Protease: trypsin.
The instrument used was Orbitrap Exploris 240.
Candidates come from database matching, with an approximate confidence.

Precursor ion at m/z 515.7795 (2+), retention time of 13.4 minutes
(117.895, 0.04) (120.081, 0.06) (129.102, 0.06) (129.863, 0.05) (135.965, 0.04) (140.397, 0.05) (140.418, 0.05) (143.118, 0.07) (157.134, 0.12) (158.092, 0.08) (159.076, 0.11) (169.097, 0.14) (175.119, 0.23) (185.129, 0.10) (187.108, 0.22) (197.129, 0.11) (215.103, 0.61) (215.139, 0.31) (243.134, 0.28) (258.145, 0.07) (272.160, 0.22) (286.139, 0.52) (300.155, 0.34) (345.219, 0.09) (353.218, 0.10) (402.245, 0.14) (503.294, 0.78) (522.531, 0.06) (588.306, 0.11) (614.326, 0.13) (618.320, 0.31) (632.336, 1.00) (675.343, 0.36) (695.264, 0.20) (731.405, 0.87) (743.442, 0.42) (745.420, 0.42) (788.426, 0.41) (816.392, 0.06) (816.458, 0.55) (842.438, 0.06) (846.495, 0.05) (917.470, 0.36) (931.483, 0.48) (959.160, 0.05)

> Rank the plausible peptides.
  VDALEQSLR (confidence 0.99)

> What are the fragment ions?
[(632.336, "y5"), (503.294, "y4"), (215.103, "b2"), (816.458, "y7"), (286.139, "b3"), (931.483, "y8"), (745.420, "y6"), (300.155, "internal DAL"), (215.139, "internal LE-28"), (243.134, "internal LE"), (175.119, "y1"), (187.108, "a2"), (614.326, "y5-18"), (157.134, "internal AL-28"), (185.129, "internal AL"), (158.092, "y1-17"), (258.145, "a3")]

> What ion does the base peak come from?
m/z 632.336 is y5: the last 5 residues (EQSLR), charge 1+.